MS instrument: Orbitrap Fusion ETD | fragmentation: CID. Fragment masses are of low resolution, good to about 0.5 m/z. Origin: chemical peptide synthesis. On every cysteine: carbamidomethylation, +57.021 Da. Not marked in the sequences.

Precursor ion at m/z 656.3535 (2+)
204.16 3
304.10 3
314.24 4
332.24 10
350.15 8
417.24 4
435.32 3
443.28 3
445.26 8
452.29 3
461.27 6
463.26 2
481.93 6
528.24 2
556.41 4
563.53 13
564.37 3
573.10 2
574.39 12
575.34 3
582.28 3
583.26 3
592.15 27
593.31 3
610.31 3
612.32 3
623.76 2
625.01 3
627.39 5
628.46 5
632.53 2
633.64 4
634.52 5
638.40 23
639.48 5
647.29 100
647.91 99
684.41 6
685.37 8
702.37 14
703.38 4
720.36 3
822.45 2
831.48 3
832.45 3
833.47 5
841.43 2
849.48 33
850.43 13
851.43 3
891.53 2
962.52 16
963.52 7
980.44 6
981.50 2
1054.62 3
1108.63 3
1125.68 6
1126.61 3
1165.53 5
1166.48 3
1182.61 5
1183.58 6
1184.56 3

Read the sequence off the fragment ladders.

Since the precursor at m/z 656.3535 has charge 2+, its neutral mass is 1310.692 Da.

y fragments, read from the C-terminus, starting with one water and one proton (19.018):
y2 204.16: +185.14 = a gap that fits A + N, or G + K/Q (order open)
y3 332.24: +128.08 = K/Q
y4 461.27: +129.03 = E
y5 574.39: +113.12 = L/I
y6 702.37: +127.98 = K/Q
y7 849.48: +147.11 = F
y8 962.52: +113.04 = L/I
y9 1125.68: +163.16 = Y
y10 1182.61: +56.93 = G
Step from the final y ion to the whole peptide (MH+): 129.09 = E

Reading the b ions from the N-terminus, with a proton (1.007) as the start:
b(n) 350.15: +349.14 = a gap that fits W + Y (order open)
b(n) 463.26: +113.11 = L/I
b(n) 610.31: +147.05 = F
b(n) 851.43: +241.12 = a gap that fits K/Q + L/I (order open)
b(n) 980.44: +129.01 = E
Delta (MH+ - H2O - last b): 313.25 = an unresolved gap

What the steps support is EGYLF(K/Q)LE(K/Q)<gap 185.14>; they leave the rest open. Read L as L or I.

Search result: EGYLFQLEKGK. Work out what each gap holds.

GK accounts for the 185.14 gap (calc. 185.116).
Calculated mass 1310.687 Da; observed 1310.692 Da.

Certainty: 99%
What each peak is:
204.16,y(2)
314.24,y(3)-H2O
332.24,y(3)
350.15,b(3)
435.32,a(4)
443.28,y(4)-H2O
445.26,b(4)-H2O
461.27,y(4)
463.26,b(4)
556.41,y(5)-H2O
563.53,y(9)++
574.39,y(5)
575.34,y(5) M+1
582.28,a(5)
592.15,y(10)++ or b(5)-H2O
610.31,b(5)
647.29,p-H2O++
684.41,y(6)-H2O
685.37,y(6)-NH3
702.37,y(6)
703.38,y(6) M+1
720.36,b(6)-H2O
831.48,y(7)-H2O
833.47,b(7)-H2O
849.48,y(7)
850.43,y(7) M+1
851.43,b(7)
962.52,y(8)
980.44,b(8)
981.50,b(8) M+1
1125.68,y(9)
1126.61,y(9) M+1
1182.61,y(10)